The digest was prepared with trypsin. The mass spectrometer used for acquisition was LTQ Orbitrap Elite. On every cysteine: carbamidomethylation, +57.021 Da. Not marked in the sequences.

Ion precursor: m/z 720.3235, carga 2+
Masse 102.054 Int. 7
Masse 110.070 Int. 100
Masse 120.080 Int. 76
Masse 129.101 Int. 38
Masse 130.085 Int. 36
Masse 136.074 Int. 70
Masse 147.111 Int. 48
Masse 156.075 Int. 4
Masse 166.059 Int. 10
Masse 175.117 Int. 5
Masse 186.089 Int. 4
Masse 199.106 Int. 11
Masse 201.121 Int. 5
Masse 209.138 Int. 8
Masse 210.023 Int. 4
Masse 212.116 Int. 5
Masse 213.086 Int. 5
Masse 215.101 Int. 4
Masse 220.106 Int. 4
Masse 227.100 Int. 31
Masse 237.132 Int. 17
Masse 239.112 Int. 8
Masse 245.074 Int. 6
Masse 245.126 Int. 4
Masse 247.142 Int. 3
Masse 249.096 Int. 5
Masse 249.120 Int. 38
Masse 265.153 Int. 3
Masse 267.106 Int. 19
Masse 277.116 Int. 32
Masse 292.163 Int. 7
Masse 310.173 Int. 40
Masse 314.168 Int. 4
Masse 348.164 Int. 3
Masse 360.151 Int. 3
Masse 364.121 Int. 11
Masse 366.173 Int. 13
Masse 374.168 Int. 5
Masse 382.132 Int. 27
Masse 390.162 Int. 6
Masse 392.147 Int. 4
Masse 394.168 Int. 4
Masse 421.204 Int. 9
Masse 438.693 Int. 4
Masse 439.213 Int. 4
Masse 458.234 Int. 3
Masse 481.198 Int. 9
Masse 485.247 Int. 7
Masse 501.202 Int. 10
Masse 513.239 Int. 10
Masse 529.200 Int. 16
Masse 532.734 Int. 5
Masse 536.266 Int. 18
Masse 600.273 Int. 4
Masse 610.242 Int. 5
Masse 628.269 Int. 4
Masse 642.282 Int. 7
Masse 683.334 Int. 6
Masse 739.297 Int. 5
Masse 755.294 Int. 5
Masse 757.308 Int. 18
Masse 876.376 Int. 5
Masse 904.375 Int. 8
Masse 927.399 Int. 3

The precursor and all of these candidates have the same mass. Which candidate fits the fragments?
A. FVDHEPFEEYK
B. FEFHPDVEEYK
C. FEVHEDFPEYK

Final answer: C, FEVHEDFPEYK. Matched ions (b and y): 5 for A, 4 for B and 12 for C.

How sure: secure
Annotated peaks:
Imm-E 102.054
Imm-H 110.070
Imm-F 120.080
y1-H2O 129.101
y1-NH3 130.085
Imm-Y 136.074
y1 147.111
int(PE-CO) 199.106
int(VH-CO) 209.138
int(PE) 227.100
int(VH) 237.132
int(HE-CO) 239.112
int(ED) 245.074
int(FP) 245.126
int(HE-H2O) 249.096
a2 249.120
int(HE) 267.106
b2 277.116
y2-H2O 292.163
y2 310.173
int(EVH-H2O) 348.164
int(DFP) 360.151
int(HED-H2O) 364.121
int(EVH) 366.173
int(FPE) 374.168
int(HED) 382.132
int(PEY) 390.162
y3-H2O 421.204
y3 439.213
int(VHED) 481.198
a4 485.247
b4 513.239
int(HEDF) 529.200
y8++ 532.734
y4 536.266
b5 642.282
y5 683.334
b6-H2O 739.297
b6 757.308
a7 876.376
b7 904.375
y7 927.399